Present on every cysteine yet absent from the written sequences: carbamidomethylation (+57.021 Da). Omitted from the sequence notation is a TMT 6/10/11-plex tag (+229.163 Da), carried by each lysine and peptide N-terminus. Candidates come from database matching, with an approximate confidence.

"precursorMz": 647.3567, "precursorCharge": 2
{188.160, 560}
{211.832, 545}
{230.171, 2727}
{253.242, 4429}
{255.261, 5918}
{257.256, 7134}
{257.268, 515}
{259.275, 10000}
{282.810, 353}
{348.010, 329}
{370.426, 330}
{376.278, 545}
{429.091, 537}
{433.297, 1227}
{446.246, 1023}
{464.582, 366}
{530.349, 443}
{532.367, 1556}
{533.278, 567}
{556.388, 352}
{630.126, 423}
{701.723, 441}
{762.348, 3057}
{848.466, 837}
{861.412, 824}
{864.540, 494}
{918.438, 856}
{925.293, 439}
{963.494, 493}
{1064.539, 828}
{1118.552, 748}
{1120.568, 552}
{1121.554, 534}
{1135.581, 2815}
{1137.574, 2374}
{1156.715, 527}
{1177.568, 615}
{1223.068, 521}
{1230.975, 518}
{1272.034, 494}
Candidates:
1) TDSNDVGK - 99%
Modified residues: only the fixed ones; Chemical formula: C48[13C]8H94N12[15N]2O20; Calculated mass: 1292.6978 Da; Precursor mass error: +0.8 ppm; Explained intensity: 24%; Bond coverage: 6 of 7; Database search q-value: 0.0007; Source protein: protein-glutamine gamma-glutamyltransferase (MGAL_10B067886, A0A8B6FD26); Residues: 548-555; Protein's organism: Mytilus galloprovincialis; Observed mass: 1292.699 Da; Order not fixed by the main ion series: N4-D5
Peak labels:
230.171  whole tag
376.278  y1
433.297  y2
446.246  b2
532.367  y3
533.278  b3
762.348  b5
848.466  y6
861.412  b6
918.438  b7
963.494  y7

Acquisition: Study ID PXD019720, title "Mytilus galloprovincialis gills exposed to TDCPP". The origin of the sample is Mytilus galloprovincialis. Conditions of this sample: run type: fraction series; material: gills; mixed conditions: control, solvent control (acetone) and TDCPP 10 µg/L at 7 and 28 days; extract: high pH reversed-phase peptide fraction; fraction: fraction 1. Cleavage enzyme: trypsin. Instrument of acquisition: LTQ Orbitrap Elite.